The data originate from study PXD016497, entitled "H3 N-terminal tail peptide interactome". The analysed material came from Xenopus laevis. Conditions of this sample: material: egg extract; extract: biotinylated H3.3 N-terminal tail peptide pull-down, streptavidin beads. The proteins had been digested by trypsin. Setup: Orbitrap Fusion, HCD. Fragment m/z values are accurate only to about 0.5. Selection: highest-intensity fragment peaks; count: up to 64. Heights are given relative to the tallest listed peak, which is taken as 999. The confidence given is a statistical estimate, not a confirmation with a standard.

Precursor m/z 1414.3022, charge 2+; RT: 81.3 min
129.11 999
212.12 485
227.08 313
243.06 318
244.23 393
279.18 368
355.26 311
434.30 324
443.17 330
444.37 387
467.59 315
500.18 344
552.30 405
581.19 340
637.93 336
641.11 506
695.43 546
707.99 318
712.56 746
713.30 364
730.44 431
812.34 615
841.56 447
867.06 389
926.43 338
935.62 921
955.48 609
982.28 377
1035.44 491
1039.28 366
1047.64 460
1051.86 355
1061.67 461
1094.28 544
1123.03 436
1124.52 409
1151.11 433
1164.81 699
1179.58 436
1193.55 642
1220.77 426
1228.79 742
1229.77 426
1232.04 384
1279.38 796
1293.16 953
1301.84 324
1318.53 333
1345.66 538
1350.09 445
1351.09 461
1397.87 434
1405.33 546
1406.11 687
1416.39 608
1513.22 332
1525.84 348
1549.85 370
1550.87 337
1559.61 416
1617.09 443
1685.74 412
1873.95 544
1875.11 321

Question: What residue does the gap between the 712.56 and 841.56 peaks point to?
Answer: Measured gap 129.00 versus residue mass 129.04: a match to glutamate (E).

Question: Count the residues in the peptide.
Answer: 25 amino acid residues.

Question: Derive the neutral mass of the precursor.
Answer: The neutral mass is 2826.590 Da, from (m/z − 1.00728) × 2.

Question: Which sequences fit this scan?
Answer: EIKEVIELPVKHPELFEALGIAQPK, probability 0.99

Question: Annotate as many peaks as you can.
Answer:
129.11,y1-H2O
243.06,b2
244.23,y2
443.17,y4
500.18,b4
695.43,b6-NH3
712.56,b6
841.56,b7
926.43,y9
1051.86,b9 or b18^2
1164.81,y21^2
1350.09,y24^2
1405.33,parent-H2O^2
1549.85,y14
1550.87,y14 isotope
1873.95,y17
1875.11,y17 isotope